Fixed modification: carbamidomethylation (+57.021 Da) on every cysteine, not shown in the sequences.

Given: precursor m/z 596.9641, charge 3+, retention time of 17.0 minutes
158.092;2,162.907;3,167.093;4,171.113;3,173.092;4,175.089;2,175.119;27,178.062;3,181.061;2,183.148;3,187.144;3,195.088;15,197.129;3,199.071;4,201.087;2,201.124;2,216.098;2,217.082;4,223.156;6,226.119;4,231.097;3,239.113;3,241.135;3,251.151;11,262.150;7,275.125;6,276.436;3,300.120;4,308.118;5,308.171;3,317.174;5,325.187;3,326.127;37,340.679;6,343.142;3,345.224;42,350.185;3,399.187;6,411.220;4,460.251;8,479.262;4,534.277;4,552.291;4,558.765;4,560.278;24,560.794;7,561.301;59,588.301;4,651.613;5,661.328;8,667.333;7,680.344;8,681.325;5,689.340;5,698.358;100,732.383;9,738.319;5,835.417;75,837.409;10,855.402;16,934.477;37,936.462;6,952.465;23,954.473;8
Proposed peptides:
  MGHLTESVVHHTDAVR, 99%
Modified residues: none | Molecular formula: C75H121N25O24S | Calculated monoisotopic mass: 1787.8737 Da | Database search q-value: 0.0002 | Observed mass: 1787.870 Da | Order not fixed by the main ion series: M1-G2, L4-E6, S7-V8, A14-V15
Matched peaks:
175.119,y1
345.224,y3
460.251,y4
561.301,y5
698.358,y6
835.417,y7
934.477,y8
560.794,y10++
732.383,y13++
534.277,y14+++
326.127,b3
855.402,b8
954.473,b9
158.092,y1-NH3
680.344,y6-H2O
681.325,y6-NH3
340.679,y6-H2O++
667.333,y12-NH3++
308.118,b3-H2O
738.319,b7-H2O
936.462,b9-H2O
167.093,internal GH-CO
171.113,internal AV
195.088,internal GH
199.071,internal ES-H2O
217.082,internal ES
223.156,internal HL-CO
231.097,internal TE
239.113,internal HT
251.151,internal HL
275.125,internal HH
308.171,internal GHL

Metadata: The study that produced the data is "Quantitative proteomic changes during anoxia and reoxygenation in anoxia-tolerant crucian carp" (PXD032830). Proteins were digested with trypsin. The mass spectrometer used for acquisition was Q Exactive.